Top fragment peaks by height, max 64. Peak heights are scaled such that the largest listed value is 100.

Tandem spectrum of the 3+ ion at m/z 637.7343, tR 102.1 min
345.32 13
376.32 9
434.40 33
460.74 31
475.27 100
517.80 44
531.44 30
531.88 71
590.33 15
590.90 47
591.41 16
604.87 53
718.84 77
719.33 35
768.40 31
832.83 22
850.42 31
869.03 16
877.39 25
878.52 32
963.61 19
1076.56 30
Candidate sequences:
#1 [TMT6plex]-DK[TMT6plex]FVIFLDVK[TMT6plex] (prob. 99%)
Molecular formula: C84[13C]12H154N15[15N]3O21; Monoisotopic mass: 1910.1850 Da; Explained intensity: 49%
Identified fragments: 376.32 [y1], 475.27 [y2], 590.33 [y3], 850.42 [y5], 963.61 [y6], 345.32 [b1], 531.44 [b5++], 604.87 [b6++], 718.84 [b8++], 768.40 [b9++]

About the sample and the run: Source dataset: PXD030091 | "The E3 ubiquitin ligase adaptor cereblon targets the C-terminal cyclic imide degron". Organisms in this study: Homo sapiens and Bos taurus. Recorded for this sample: material: eye lens; extract: tryptic peptides, high-pH reversed-phase fraction; fraction: 4. For digestion, trypsin was used. For these measurements the instrument was Orbitrap Fusion Lumos and fragmentation was done by CID. The fragment scans are low resolution (about ±0.5 m/z).